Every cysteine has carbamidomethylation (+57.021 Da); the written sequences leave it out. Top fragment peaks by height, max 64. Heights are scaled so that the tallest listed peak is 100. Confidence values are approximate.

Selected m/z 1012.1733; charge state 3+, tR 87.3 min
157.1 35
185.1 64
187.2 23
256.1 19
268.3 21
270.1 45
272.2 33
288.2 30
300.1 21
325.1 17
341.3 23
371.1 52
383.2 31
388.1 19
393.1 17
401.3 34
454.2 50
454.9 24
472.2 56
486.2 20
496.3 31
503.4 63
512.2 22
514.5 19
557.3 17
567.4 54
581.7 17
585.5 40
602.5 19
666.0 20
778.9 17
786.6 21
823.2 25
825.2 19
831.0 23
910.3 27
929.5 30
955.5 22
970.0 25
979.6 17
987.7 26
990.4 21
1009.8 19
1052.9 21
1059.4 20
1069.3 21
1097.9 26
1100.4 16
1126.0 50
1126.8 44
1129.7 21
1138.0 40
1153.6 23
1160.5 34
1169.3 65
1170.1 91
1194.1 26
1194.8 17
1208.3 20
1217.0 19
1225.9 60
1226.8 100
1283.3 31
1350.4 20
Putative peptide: ALADTIISGGYDITSGGTDNHLM[Oxidation]LVDLQK
Match probability: 99%
Runners-up: nothing close
Modifications: oxidation on M23 | Molecular formula: C130H212N34O47S | Precursor error: +0.5 ppm | Matched intensity: 43% | Bonds covered: 14 of 28 | From protein: Serine hydroxymethyltransferase (glyA, A9VYW6) | Observed mass: 3033.498 Da
Identified fragments: {"157.1": "a2", "185.1": "b2", "256.1": "b3", "371.1": "b4", "388.1": "y3", "454.2": "b5-H2O", "472.2": "b5", "503.4": "y4", "557.3": "a6 or y9 2+", "567.4": "b6-H2O", "585.5": "b6", "602.5": "y5", "778.9": "y14 2+", "929.5": "y17 2+", "1126.0": "y21 2+", "1160.5": "b23 2+", "1169.3": "y22 2+", "1208.3": "b24-H2O 2+", "1225.9": "y23 2+", "1226.8": "y10"}

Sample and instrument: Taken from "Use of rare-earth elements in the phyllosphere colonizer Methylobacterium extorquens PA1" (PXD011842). The analysed material came from Methylorubrum extorquens PA1. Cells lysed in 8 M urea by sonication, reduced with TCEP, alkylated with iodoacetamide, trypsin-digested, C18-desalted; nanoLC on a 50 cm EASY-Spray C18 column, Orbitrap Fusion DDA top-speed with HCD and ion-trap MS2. Sample details: strain: PA1; material: bacterial cells. The protease here was trypsin. Instrument: Orbitrap Fusion (fragmentation by HCD). Fragment tolerance: 0.5 m/z.